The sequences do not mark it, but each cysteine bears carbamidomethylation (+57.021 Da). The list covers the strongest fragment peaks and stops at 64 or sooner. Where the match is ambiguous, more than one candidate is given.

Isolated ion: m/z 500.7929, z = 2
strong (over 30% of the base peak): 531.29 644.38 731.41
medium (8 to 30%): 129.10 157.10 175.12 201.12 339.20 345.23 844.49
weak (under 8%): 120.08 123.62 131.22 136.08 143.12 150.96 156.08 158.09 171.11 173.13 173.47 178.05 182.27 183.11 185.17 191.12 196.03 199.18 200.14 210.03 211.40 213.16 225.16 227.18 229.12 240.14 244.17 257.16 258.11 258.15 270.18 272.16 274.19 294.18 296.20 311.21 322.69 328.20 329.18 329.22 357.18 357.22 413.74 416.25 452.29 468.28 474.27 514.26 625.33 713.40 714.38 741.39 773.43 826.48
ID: GVISIGEAVR - firm
PTMs: none | Calculated mass: 999.5713 Da | Mass error: -0.0 ppm | Matched intensity: 88% | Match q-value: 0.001 | Species: Kuenenia stuttgartiensis | Measured neutral mass: 999.571 Da
Annotation: 129.10 [a2], 143.12 [IG-28 internal], 157.10 [b2], 158.09 [y1-17], 171.11 [IG internal], 173.13 [IS-28 internal], 175.12 [y1], 183.11 [IS-18 internal], 185.17 [VI-28 internal], 201.12 [IS internal], 213.16 [VI internal], 240.14 [SIG-18 internal], 257.16 [y2-17], 258.11 [GEA internal], 258.15 [SIG internal], 270.18 [b3], 274.19 [y2], 322.69 [y6^2+], 328.20 [y3-17], 329.22 [a4], 339.20 [b4-18], 345.23 [y3], 357.18 [GEAV internal], 357.22 [b4], 413.74 [y8-18^2+], 452.29 [b5-18], 474.27 [y4], 514.26 [y5-17], 531.29 [y5], 644.38 [y6], 713.40 [y7-18], 714.38 [y7-17], 731.41 [y7], 844.49 [y8]

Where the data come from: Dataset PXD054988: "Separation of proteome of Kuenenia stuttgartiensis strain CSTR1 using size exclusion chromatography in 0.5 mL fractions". Biological source: Candidatus Kuenenia stuttgartensis. The sample: run type: fraction series; strain: CSTR1; material: cell extract; extract: size exclusion fraction F17 (0.5 mL); fraction: F17. The protease here was trypsin. Measured on Orbitrap Fusion (HCD).